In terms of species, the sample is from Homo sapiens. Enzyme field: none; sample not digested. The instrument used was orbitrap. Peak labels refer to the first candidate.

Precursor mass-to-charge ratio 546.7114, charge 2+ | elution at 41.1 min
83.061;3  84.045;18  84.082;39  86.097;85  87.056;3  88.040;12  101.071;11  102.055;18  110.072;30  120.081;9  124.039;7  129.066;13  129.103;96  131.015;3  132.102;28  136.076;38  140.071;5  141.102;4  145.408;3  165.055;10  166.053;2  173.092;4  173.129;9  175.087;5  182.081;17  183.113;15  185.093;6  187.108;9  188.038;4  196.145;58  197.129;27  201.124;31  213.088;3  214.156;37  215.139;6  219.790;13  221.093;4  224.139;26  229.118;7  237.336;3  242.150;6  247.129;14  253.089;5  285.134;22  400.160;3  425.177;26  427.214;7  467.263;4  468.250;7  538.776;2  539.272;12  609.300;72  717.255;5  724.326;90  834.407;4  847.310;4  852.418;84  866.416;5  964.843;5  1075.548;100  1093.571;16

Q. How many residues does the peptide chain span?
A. It contains 9 residues.

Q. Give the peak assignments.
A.
ion	m/z
y1 +L	132.102
y2 +D	247.129
b2 +FH	285.134
b3 +D	400.160
b6 +DSD	717.255
y2-18	229.118
imm E-18	84.045
imm L/I	86.097
imm D	88.040
imm E	102.055
imm H	110.072
imm F	120.081

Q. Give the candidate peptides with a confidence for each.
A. FHDDSDEDL
Probability: 0.95
Other contenders: none close

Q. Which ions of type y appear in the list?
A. y1 and y2.

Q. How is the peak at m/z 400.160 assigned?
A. The ion b3 gives the peak at m/z 400.160; it corresponds to the first 3 residues (FHD), charge 1+.

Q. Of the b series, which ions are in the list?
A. b2, b3 and b6.

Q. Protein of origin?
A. Cation-independent mannose-6-phosphate receptor (IGF2R, P11717), residues 2480 to 2488.